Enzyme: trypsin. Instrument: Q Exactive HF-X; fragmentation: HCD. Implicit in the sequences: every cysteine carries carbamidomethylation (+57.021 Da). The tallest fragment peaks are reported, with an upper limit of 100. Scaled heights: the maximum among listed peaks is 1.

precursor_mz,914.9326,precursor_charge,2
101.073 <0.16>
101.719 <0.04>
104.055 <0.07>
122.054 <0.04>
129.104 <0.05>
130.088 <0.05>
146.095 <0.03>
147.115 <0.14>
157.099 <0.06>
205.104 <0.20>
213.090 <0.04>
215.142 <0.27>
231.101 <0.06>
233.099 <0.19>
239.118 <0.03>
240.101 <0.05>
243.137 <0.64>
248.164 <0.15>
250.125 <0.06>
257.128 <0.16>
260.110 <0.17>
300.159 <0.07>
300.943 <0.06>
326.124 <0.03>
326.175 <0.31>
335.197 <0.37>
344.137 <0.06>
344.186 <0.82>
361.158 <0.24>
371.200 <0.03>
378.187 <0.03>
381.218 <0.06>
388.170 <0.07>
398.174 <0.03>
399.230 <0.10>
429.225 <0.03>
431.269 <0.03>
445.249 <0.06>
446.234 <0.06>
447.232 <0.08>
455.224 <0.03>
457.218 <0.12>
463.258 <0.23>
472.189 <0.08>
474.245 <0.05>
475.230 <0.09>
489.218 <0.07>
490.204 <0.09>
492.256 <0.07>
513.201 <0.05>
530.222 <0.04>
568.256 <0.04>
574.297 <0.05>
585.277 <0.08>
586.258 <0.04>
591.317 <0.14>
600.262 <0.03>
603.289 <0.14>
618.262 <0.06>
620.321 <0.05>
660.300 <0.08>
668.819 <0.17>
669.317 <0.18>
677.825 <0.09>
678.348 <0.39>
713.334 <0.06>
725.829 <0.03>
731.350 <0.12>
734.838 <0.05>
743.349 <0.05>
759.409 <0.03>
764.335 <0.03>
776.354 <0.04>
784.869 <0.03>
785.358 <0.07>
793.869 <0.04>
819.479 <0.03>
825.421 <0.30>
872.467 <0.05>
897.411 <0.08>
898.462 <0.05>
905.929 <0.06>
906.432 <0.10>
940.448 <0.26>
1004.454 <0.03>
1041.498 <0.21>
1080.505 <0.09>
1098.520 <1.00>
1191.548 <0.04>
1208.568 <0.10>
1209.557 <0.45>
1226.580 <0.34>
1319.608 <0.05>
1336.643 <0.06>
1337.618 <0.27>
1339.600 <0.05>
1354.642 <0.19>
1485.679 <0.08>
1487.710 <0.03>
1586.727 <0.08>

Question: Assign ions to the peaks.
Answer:
101.073  Q immonium
104.055  M immonium
129.104  y(1)-H2O
130.088  y(1)-NH3
147.115  y(1)
205.104  TM-CO internal
213.090  ET-H2O internal
215.142  a(2)
231.101  ET internal
233.099  TM internal
243.137  b(2)
248.164  y(2)
257.128  QQ internal
260.110  MQ internal
326.175  b(3)-H2O
335.197  y(3)
344.186  b(3)
361.158  TMQ internal
388.170  MQQ internal
445.249  y(4)-H2O
446.234  y(4)-NH3
447.232  a(4)
457.218  b(4)-H2O
463.258  y(4)
475.230  b(4)
489.218  TMQQ internal
490.204  ETMQ internal
585.277  b(5)-H2O
586.258  b(5)-NH3
591.317  y(5)
603.289  b(5)
668.819  y(12)-H2O^2
669.317  y(12)-NH3^2
677.825  y(12)^2
678.348  y(6)
713.334  b(6)-H2O
731.350  b(6)
734.838  y(13)-NH3^2
743.349  y(13)^2
784.869  y(14)-H2O^2
785.358  y(14)-NH3^2
793.869  y(14)^2
825.421  y(7)
905.929  parent-H2O^2
906.432  parent-H2O^2 isotope
940.448  y(8)
1004.454  b(9)
1041.498  y(9)
1080.505  y(10)-H2O
1098.520  y(10)
1208.568  y(11)-H2O
1209.557  y(11)-NH3
1226.580  y(11)
1337.618  y(12)-NH3
1354.642  y(12)
1485.679  y(13)
1586.727  y(14)

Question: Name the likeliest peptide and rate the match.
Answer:
1. IETMQQGTDFSQQSTK (confidence 0.99)

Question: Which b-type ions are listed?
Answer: b2, b3, b4, b5, b6 and b9.

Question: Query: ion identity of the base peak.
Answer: m/z 1098.520 is assigned as y(10), that is, the last 10 residues (GTDFSQQSTK), charge 1+.

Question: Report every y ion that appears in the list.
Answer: y1, y2, y3, y4, y5, y6, y7, y8, y9, y10, y11, y12, y13 and y14.

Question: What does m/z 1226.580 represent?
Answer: The peak at m/z 1226.580 belongs to y(11), i.e. the last 11 residues (QGTDFSQQSTK), charge 1+.